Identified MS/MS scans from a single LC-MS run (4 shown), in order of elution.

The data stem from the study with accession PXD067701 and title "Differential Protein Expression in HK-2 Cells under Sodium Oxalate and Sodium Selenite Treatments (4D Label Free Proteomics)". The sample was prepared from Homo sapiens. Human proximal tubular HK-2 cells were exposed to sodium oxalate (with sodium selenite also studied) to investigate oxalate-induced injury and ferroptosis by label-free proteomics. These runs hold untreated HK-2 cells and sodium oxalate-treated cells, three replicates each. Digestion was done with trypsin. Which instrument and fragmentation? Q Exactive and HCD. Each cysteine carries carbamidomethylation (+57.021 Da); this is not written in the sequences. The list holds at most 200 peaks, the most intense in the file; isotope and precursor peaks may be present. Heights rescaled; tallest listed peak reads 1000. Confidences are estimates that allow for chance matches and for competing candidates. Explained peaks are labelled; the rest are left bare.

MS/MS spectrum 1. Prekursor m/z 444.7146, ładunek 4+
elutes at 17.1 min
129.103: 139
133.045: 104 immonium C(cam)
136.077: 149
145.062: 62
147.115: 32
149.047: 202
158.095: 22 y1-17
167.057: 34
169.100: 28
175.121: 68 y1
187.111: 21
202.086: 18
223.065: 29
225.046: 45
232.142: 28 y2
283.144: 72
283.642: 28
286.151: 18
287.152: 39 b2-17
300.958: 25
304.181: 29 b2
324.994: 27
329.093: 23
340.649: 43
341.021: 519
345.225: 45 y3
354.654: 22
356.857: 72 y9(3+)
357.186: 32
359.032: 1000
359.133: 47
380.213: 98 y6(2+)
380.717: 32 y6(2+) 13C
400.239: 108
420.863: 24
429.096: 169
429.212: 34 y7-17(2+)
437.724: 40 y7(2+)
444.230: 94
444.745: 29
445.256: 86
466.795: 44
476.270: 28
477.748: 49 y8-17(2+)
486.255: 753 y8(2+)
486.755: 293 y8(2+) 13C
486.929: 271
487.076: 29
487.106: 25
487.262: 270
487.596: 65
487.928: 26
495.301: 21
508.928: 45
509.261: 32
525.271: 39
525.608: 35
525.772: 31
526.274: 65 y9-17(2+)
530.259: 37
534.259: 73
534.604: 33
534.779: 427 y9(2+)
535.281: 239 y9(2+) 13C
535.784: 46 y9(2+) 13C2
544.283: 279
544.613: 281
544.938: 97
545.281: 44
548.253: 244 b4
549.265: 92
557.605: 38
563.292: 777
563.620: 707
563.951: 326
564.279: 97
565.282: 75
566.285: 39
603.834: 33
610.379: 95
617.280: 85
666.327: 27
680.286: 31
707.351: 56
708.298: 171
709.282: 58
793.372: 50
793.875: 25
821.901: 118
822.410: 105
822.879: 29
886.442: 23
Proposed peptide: FREDCPPDREELGR, 0.99

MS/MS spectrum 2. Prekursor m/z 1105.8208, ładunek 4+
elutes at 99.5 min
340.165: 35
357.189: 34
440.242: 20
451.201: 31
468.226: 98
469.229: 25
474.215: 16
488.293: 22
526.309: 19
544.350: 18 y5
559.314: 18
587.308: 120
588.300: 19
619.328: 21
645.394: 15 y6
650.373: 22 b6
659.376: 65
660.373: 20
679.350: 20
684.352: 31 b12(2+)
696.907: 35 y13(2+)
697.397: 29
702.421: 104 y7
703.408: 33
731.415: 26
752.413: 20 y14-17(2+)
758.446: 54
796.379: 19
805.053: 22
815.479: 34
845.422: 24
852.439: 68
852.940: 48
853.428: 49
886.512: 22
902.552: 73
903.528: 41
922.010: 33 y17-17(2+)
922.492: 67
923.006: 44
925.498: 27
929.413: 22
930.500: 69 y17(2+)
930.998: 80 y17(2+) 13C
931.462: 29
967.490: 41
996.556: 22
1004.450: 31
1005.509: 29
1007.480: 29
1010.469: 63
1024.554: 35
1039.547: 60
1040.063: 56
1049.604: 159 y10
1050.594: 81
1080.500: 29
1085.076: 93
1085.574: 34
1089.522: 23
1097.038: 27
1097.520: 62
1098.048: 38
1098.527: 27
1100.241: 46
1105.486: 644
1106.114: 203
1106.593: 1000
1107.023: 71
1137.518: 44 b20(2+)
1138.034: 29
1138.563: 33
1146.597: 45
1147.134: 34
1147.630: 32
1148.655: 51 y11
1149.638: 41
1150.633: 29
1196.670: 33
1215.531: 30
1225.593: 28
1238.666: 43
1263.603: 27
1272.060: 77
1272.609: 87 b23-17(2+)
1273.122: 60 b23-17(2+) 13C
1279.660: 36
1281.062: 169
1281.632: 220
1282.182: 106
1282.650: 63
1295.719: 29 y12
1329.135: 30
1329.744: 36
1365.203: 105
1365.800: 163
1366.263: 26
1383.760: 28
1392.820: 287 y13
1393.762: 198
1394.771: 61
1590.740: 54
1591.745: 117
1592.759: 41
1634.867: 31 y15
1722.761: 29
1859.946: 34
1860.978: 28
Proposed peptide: KGDVLHMHYTGKLEDGTEFDSSLPQNQPFVFSLGTGQVIK, 0.90

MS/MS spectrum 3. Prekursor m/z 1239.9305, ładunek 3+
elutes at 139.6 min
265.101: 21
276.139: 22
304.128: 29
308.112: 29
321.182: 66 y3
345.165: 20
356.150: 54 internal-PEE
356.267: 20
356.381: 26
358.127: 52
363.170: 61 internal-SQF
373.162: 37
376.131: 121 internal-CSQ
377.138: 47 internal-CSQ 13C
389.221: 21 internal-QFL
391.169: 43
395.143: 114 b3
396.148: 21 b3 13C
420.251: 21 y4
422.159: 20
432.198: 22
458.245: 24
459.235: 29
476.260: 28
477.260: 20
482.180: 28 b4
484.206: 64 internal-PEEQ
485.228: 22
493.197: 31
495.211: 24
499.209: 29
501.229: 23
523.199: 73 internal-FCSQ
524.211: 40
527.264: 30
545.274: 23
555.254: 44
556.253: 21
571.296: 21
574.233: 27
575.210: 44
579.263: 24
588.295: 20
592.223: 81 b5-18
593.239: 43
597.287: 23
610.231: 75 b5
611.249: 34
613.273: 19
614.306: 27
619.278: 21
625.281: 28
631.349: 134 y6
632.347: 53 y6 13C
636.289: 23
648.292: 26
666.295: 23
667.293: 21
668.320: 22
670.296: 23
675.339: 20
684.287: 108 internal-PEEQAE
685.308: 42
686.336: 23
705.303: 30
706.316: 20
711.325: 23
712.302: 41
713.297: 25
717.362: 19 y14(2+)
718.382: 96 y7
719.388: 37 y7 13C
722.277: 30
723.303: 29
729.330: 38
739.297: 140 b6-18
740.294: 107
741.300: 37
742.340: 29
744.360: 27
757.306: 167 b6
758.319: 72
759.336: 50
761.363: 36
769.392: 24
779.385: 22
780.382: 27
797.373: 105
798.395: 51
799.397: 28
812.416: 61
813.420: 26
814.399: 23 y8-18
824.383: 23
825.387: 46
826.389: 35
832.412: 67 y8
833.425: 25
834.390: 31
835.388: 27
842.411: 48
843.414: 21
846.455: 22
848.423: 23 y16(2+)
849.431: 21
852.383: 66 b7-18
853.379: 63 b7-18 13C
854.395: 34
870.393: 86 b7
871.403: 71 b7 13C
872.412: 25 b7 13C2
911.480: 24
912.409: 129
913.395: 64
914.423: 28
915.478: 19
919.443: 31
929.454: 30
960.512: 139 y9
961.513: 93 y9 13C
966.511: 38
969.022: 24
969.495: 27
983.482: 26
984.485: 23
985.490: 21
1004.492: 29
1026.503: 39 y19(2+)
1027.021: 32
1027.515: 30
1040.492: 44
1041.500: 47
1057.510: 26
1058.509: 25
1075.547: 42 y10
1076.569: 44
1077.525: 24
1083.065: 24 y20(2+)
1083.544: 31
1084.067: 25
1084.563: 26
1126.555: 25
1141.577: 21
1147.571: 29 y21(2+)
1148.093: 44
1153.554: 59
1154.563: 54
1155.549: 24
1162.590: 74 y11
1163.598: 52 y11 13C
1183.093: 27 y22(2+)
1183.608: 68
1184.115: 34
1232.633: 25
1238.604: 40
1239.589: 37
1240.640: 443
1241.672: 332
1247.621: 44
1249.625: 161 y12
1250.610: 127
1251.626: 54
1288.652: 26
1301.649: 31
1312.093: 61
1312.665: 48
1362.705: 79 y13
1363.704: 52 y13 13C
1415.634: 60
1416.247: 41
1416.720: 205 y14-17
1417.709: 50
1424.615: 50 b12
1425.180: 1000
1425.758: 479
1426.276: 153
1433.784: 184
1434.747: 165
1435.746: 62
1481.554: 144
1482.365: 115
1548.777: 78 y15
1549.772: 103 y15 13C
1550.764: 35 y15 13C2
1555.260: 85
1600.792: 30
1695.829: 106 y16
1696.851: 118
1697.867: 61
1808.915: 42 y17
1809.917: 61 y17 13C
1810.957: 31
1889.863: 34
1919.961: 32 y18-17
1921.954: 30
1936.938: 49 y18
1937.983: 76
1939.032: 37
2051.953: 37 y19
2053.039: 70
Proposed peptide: SFCSQFLPEEQAEIDQLFDALSSDKNSPNVSSK, 0.98

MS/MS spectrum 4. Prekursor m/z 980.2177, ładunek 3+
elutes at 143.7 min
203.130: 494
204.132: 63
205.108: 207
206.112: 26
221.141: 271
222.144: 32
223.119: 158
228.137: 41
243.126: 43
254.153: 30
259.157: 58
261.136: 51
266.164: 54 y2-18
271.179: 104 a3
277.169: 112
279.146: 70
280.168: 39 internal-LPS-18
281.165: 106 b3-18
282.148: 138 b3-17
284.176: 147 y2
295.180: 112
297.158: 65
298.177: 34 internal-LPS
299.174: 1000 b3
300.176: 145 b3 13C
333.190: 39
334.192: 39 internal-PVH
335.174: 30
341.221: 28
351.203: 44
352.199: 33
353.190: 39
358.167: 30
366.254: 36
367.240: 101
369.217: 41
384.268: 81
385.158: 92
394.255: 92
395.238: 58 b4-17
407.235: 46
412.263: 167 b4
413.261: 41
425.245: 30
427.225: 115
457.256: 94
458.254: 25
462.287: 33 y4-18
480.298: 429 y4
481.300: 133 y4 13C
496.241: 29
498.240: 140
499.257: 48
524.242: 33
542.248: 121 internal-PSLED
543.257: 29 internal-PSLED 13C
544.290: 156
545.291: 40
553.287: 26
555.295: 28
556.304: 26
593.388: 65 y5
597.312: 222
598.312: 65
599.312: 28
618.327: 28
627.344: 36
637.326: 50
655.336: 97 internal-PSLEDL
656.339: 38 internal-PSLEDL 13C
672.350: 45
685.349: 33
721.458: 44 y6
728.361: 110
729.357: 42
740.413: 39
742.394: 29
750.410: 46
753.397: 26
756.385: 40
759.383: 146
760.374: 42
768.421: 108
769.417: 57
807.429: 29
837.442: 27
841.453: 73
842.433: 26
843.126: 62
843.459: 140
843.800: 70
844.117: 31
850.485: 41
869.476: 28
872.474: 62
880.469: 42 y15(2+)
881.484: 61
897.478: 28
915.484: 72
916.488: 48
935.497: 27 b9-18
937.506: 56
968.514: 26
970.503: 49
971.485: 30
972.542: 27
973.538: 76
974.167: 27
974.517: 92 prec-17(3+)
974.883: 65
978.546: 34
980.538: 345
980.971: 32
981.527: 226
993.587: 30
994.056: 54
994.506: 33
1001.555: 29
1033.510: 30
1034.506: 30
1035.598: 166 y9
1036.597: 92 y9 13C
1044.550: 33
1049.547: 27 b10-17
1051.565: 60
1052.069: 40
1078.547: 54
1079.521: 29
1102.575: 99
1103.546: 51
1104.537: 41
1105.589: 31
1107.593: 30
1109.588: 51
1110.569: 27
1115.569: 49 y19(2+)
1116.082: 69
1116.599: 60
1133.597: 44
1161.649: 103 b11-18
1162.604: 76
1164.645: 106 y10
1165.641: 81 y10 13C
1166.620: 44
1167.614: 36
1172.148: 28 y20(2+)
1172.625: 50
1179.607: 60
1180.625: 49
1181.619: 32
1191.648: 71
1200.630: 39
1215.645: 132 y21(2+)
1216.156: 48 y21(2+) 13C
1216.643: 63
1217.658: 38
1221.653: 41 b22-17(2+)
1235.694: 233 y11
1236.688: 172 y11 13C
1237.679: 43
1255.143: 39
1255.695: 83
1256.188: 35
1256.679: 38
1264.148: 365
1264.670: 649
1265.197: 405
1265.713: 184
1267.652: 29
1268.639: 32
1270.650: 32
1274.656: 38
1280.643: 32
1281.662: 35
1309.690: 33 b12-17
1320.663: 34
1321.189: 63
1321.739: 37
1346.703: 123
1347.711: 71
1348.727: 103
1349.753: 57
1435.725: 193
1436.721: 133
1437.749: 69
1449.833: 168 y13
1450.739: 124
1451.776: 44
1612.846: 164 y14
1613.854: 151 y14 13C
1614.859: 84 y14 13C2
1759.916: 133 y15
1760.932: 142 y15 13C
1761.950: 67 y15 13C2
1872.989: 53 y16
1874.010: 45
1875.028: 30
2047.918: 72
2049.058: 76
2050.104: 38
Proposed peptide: QGLLPSLEDLLFYTIAEGQEKIPVHK, 0.99